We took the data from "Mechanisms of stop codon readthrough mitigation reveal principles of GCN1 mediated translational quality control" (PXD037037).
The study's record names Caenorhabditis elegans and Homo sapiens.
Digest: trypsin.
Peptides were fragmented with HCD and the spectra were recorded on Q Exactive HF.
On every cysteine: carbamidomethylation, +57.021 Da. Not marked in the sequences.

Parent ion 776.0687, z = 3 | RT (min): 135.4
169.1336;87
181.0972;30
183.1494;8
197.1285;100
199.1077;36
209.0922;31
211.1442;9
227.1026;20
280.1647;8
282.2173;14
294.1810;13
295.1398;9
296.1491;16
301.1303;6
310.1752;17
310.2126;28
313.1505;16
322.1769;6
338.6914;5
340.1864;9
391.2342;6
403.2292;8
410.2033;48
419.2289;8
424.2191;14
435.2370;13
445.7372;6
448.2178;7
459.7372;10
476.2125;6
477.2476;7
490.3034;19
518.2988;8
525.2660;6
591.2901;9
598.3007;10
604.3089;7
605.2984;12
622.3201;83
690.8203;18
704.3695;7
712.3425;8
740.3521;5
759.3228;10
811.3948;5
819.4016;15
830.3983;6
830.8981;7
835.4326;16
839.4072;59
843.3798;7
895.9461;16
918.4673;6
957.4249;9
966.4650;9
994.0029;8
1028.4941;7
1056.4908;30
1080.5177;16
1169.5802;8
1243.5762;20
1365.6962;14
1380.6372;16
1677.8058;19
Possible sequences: {"EPIPVIPTVHYNMGGVPTNYK": 0.99}
Theoretical neutral mass: 2325.1827 Da
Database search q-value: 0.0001
Ion assignments: 310.1752 y2 +YK, 424.2191 y3 +N, 525.2660 y4 +T, 622.3201 y5 +P, 835.4326 y8 +GGV, 966.4650 y9 +M, 1080.5177 y10 +N, 1243.5762 y11 +Y, 1380.6372 y12 +H, 690.8203 y12(2+), 740.3521 y13(2+) +V, 1677.8058 y15 +PT, 839.4072 y15(2+), 895.9461 y16(2+) +I, 994.0029 y18(2+) +PV, 227.1026 b2 +EP, 340.1864 b3 +I, 604.3089 y5-H2O, 605.2984 y5-NH3, 830.3983 y15-H2O(2+), 830.8981 y15-NH3(2+), 209.0922 b2-H2O, 322.1769 b3-H2O, 419.2289 b4-H2O, 518.2988 b5-H2O, 199.1077 a2, 169.1336 internal-PV-CO, 183.1494 internal-PI-CO, 197.1285 internal-PV, 211.1442 internal-PI, 295.1398 internal-PTN-H2O, 301.1303 internal-HY, 310.2126 internal-IPV, 313.1505 internal-PTN, 435.2370 internal-PTVH, 476.2125 internal-PTNY, 598.3007 internal-PTVHY, 712.3425 internal-PTVHYN